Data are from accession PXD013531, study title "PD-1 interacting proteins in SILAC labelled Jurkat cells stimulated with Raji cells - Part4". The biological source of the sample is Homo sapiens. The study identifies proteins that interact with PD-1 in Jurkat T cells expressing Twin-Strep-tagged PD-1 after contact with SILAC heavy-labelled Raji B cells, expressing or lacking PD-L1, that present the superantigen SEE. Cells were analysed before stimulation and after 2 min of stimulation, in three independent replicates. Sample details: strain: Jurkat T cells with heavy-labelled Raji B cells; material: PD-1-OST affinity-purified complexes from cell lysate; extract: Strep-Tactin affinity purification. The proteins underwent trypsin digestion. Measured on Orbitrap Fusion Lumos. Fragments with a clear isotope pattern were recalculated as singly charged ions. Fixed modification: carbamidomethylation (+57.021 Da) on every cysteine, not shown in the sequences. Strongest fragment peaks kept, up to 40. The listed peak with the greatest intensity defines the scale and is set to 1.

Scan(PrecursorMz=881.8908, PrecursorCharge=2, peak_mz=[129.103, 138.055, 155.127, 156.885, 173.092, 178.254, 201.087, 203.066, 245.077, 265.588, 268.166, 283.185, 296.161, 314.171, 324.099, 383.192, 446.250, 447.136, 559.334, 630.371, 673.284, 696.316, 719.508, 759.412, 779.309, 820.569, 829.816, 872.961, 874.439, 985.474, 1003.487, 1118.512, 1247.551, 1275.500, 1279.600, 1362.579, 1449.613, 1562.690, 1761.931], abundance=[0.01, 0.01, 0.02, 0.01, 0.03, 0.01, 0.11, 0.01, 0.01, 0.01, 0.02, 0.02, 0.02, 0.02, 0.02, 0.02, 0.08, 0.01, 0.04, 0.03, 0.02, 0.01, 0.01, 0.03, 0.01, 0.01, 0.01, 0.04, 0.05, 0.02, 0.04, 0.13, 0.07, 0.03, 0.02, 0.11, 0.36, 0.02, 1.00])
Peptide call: EAISDEDEDEALYQK(+8.01) - 0.99
Chemical formula: C67[13C]6H111N15[15N]2O33
Error: -0.1 ppm
Share of listed intensity explained: 50%
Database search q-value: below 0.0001
From protein: Transport and Golgi organization protein 6 homolog (TANGO6, Q9C0B7)
Protein's organism: Homo sapiens
Neutral mass: 1761.767 Da
Fragment assignments:
y1 +K(+8.01): 155.127
y2 +Q: 283.185
y3 +Y: 446.250
y4 +L: 559.334
y5 +A: 630.371
y6 +E: 759.412
y7 +D: 874.439
y8 +E: 1003.487
y9 +D: 1118.512
y10 +E: 1247.551
y11 +D: 1362.579
y12 +S: 1449.613
y13 +I: 1562.690
b2 +EA: 201.087
b3 +I: 314.171
y8-H2O: 985.474
y11-NH3^2+: 673.284
b3-H2O: 296.161
b4-H2O: 383.192
a2: 173.092
internal-SD: 203.066
internal-DE: 245.077
internal-SDED: 447.136